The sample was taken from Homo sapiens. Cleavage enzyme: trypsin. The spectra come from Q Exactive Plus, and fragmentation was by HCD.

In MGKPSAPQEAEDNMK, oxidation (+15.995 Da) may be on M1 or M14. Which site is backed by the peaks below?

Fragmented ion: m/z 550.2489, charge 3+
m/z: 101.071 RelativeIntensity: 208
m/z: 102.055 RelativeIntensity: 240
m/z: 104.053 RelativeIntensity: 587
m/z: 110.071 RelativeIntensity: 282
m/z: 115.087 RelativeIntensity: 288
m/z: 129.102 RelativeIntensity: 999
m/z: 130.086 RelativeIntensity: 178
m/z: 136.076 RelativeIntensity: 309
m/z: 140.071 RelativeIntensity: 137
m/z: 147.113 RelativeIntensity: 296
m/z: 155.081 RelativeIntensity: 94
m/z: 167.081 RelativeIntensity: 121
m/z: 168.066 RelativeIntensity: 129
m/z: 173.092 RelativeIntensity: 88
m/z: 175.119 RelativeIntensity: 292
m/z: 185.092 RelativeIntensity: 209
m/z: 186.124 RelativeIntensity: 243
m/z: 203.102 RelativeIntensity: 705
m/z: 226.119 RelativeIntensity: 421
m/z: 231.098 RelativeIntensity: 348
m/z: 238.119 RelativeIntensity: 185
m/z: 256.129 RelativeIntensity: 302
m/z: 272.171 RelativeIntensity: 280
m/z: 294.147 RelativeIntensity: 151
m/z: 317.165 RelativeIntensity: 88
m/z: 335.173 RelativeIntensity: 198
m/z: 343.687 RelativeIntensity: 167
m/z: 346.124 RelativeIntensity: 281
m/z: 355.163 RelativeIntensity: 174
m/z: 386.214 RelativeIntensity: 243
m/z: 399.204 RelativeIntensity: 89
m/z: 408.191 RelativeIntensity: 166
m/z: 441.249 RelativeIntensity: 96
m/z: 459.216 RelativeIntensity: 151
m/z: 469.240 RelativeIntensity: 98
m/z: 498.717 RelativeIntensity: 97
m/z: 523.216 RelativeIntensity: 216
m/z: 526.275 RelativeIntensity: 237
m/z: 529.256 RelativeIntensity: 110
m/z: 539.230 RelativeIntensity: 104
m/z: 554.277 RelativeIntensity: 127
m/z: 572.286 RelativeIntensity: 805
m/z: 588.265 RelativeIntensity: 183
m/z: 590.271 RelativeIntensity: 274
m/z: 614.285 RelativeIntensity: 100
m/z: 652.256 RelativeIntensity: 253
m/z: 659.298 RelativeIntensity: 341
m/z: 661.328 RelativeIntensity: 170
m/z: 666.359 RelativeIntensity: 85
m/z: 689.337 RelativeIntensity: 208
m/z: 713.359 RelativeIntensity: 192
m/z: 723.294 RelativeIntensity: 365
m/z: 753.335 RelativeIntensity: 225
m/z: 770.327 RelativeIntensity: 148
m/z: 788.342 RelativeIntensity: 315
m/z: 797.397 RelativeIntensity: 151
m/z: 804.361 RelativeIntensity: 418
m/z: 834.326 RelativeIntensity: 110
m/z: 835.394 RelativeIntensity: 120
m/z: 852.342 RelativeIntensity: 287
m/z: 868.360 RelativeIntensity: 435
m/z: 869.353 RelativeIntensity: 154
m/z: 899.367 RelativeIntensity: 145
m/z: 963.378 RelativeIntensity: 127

The modification lies on M14, hence MGKPSAPQEAEDNM[Oxidation]K. Placement on M14 fits b6+ at 572.286, y6+ at 723.294 and y7+ at 852.342; placement on M1 does not.

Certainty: very high
Marked peaks:
101.07: immonium Q
102.06: immonium E
104.05: immonium M
129.10: y1-H2O+
130.09: y1-NH3+
147.11: y1+
238.12: internal PSA-H2O
256.13: internal PSA
294.15: y2+
317.17: b3+
335.17: b7++
355.16: internal PQE
399.20: b8++
408.19: y3+
459.22: y4-CH4SO+
523.22: y4+
539.23: y9++
554.28: b6-H2O+
572.29: b6+
588.27: y5-CH4SO+
652.26: y5+
659.30: y6-CH4SO+
723.29: y6+
788.34: y7-CH4SO+
797.40: b8+
834.33: y7-H2O+
852.34: y7+
963.38: y8-NH3+